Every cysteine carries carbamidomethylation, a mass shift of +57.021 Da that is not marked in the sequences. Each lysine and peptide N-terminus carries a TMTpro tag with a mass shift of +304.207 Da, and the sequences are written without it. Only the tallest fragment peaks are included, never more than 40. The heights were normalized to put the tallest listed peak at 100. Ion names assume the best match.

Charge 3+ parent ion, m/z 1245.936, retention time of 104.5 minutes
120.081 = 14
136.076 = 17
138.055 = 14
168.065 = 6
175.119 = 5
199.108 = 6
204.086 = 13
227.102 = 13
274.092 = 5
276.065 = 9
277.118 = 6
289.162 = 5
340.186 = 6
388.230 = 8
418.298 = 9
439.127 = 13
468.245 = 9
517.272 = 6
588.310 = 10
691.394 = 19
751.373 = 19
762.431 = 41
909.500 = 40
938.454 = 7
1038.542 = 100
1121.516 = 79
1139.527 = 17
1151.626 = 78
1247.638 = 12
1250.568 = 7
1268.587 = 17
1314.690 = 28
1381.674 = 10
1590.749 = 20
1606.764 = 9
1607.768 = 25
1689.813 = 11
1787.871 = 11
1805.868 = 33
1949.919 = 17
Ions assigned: 120.081 = immonium F, 136.076 = immonium Y, 175.119 = y1+, 199.108 = int. PT, 227.102 = int. PE, 276.065 = int. CD, 277.118 = int. FE, 289.162 = y2+, 340.186 = int. PEI, 388.230 = y3+, 418.298 = b1+, 439.127 = int. YCD, 468.245 = int. PEIQ, 517.272 = y4+, 588.310 = y5+, 691.394 = b4+, 751.373 = y6+, 762.431 = b5+, 909.500 = b6+, 1038.542 = b7+, 1121.516 = y8-H2O+, 1139.527 = y8+, 1151.626 = b8+, 1250.568 = y9-NH3+, 1314.690 = b9+, 1606.764 = y12+, 1689.813 = y13-H2O+, 1787.871 = b13+
Assignment: LTGDAFELYCDVVGSPTPEIQW(+15.99)WYAEVNR 35%; alternatively LTGDAFELYCDVVGSPTPEIQWW(+15.99)YAEVNR 35%
Positional isomers that this scan does not fully resolve.
Neutral mass: 3734.786 Da

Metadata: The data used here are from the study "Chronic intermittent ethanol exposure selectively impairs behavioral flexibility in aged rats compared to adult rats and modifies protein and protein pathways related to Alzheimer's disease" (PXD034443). Taxonomy: Rattus norvegicus. Conditions of this sample: material: hippocampus; time: young adult (8 weeks old at start); tmt mix: ethanol gavage and water gavage rats; fraction: 24. Digested with trypsin. MS instrument: Q Exactive HF.